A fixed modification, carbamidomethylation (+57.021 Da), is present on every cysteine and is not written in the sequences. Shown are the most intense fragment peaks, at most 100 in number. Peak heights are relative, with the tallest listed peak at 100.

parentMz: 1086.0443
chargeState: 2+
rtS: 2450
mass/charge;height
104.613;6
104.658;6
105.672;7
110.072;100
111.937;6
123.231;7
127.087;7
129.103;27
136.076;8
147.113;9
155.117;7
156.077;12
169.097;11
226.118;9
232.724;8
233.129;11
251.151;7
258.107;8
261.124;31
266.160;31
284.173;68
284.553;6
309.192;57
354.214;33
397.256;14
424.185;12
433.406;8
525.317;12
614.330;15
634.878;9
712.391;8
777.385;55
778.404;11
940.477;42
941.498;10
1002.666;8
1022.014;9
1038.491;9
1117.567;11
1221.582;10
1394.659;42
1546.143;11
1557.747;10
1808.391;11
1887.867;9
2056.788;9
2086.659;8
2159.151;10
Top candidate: KGPAP[+15.9949]FYPLEDGTAGEQLHK
Confidence: possible, 40%
Not ruled out: none of these [possible, 60%]
Neutral mass: 2170.074 Da
Interpreted peaks: 147.113: y1, 284.173: y2, 397.256: y3, 525.317: y4, 940.477: y9, 1557.747: y14, 1022.014: y19++, 354.214: b4, 614.330: b6, 777.385: b7, 129.103: y1-H2O, 266.160: y2-H2O, 1038.491: y10-NH3, 169.097: b2-NH3, 226.118: internal-GPA, 233.129: internal-P[+15.9949]F-CO, 251.151: internal-LH, 258.107: internal-EQ, 261.124: internal-P[+15.9949]F, 424.185: internal-P[+15.9949]FY, 110.072: imm H, 136.076: imm Y

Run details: The protease used was trypsin. Fragmentation: HCD; instrument: Q Exactive.